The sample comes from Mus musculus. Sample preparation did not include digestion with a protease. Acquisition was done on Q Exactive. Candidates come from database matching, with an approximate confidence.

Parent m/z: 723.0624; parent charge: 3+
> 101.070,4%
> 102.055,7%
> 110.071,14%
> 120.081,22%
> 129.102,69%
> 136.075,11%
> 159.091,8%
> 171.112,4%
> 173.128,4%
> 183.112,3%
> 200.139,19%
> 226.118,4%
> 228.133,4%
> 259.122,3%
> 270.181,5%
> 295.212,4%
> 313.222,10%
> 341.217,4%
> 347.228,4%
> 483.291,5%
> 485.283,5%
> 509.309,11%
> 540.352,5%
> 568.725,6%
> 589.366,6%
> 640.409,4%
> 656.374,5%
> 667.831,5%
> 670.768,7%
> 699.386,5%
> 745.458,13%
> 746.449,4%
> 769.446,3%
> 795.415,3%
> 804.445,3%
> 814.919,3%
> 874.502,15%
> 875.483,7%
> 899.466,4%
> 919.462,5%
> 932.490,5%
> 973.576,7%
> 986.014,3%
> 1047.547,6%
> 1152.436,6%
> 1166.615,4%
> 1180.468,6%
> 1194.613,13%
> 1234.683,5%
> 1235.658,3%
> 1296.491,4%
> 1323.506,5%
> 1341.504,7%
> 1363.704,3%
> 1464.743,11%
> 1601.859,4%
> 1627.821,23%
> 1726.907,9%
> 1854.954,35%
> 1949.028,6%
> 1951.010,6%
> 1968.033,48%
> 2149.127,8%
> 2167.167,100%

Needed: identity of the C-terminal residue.
Serine, written S.

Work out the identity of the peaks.
| m/z | ion |
|---|---|
| 347.23 | y3 +KLS |
| 589.37 | y5 +NK |
| 745.46 | y7 +GV |
| 874.50 | y8 +E |
| 973.58 | y9 +V |
| 1234.68 | y12 +GGF |
| 1363.70 | y13 +E |
| 1464.74 | y14 +T |
| 1627.82 | y15 +Y |
| 1726.91 | y16 +V |
| 899.47 | y17++ +A |
| 1854.95 | y18 +G |
| 1968.03 | y19 +L |
| 699.39 | y20+++ +K |
| 200.14 | b2 +AK |
| 313.22 | b3 +L |
| 540.35 | b6 +GAV |
| 1047.55 | b11 |
| 1194.61 | b12 +F |
| 1949.03 | b19 |
| 919.46 | y18-NH3++ |
| 1951.01 | y19-NH3 |
| 183.11 | b2-NH3 |
| 295.21 | b3-H2O |
| 1166.62 | a12 |
| 2167.17 | p |
| 171.11 | internal LG |
| 228.13 | internal GAV |
| 341.22 | internal LGAV |
| 102.06 | immonium E |
| 120.08 | immonium F |
| 136.08 | immonium Y |

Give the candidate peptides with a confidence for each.
AKLGAVYTEGGFVEGVNKKLS 99%